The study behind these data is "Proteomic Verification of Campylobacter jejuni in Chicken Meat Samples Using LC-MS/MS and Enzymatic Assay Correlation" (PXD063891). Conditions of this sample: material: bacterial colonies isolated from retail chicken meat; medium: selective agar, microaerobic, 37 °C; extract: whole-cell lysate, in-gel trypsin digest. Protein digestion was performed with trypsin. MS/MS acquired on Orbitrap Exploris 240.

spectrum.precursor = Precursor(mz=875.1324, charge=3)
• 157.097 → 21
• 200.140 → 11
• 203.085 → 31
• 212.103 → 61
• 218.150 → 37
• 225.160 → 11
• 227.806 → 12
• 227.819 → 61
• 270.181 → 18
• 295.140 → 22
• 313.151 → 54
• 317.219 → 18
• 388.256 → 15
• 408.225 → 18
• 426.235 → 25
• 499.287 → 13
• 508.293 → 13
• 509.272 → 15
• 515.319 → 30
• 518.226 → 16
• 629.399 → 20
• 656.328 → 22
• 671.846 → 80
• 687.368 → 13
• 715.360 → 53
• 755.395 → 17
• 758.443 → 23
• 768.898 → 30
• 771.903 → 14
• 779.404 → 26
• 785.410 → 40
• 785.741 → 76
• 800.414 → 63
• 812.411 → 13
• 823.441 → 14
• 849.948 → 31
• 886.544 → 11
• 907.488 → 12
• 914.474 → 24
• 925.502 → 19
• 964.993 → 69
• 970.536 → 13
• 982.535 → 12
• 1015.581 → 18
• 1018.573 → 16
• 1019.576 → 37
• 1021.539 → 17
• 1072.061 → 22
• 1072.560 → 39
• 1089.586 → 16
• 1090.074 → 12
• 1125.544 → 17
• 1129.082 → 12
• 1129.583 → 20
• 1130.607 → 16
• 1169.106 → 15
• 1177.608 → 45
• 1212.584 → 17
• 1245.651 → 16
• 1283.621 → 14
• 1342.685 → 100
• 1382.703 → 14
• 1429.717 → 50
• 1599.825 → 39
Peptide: VGLPNTLTEVGLSPDDEKELQAVAK
Assignment confidence: firm, 99%
Alternative assignments: nothing close
Modified residues: none
Molecular formula: C114H191N29O41
Calculated mass: 2622.3752 Da
Intensity explained: 72%
Bond coverage: 20 of 24
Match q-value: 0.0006
Observed mass: 2622.375 Da
Order taken from the database: V1-G2, P14-D15, L20-Q21, A24-K25
What each peak is:
• 157.097 → 21 (b2)
• 200.140 → 11 (y2-H2O)
• 203.085 → 31 (n/a)
• 212.103 → 61 (int. PN)
• 218.150 → 37 (y2)
• 225.160 → 11 (n/a)
• 227.806 → 12 (n/a)
• 227.819 → 61 (n/a)
• 270.181 → 18 (b3)
• 295.140 → 22 (int. PNT-H2O)
• 313.151 → 54 (int. PNT)
• 317.219 → 18 (y3)
• 388.256 → 15 (y4)
• 408.225 → 18 (n/a)
• 426.235 → 25 (int. LPNT)
• 499.287 → 13 (y5-NH3)
• 508.293 → 13 (y9^2+)
• 509.272 → 15 (n/a)
• 515.319 → 30 (n/a)
• 518.226 → 16 (n/a)
• 629.399 → 20 (y6)
• 656.328 → 22 (int. PNTLTE)
• 671.846 → 80 (y12^2+)
• 687.368 → 13 (n/a)
• 715.360 → 53 (y13^2+)
• 755.395 → 17 (n/a)
• 758.443 → 23 (y7)
• 768.898 → 30 (n/a)
• 771.903 → 14 (y14^2+)
• 779.404 → 26 (n/a)
• 785.410 → 40 (y22^3+)
• 785.741 → 76 (y22^3+ M+1)
• 800.414 → 63 (y15^2+)
• 812.411 → 13 (n/a)
• 823.441 → 14 (n/a)
• 849.948 → 31 (y16^2+)
• 886.544 → 11 (y8)
• 907.488 → 12 (b9-H2O)
• 914.474 → 24 (y17^2+)
• 925.502 → 19 (b9)
• 964.993 → 69 (y18^2+)
• 970.536 → 13 (n/a)
• 982.535 → 12 (n/a)
• 1015.581 → 18 (y9)
• 1018.573 → 16 (n/a)
• 1019.576 → 37 (n/a)
• 1021.539 → 17 (y19^2+)
• 1072.061 → 22 (y20^2+)
• 1072.560 → 39 (y20^2+ M+1)
• 1089.586 → 16 (n/a)
• 1090.074 → 12 (n/a)
• 1125.544 → 17 (n/a)
• 1129.082 → 12 (y21^2+)
• 1129.583 → 20 (y21^2+ M+1)
• 1130.607 → 16 (y10)
• 1169.106 → 15 (y22-NH3^2+)
• 1177.608 → 45 (y22^2+)
• 1212.584 → 17 (n/a)
• 1245.651 → 16 (n/a)
• 1283.621 → 14 (n/a)
• 1342.685 → 100 (y12)
• 1382.703 → 14 (n/a)
• 1429.717 → 50 (y13)
• 1599.825 → 39 (y15)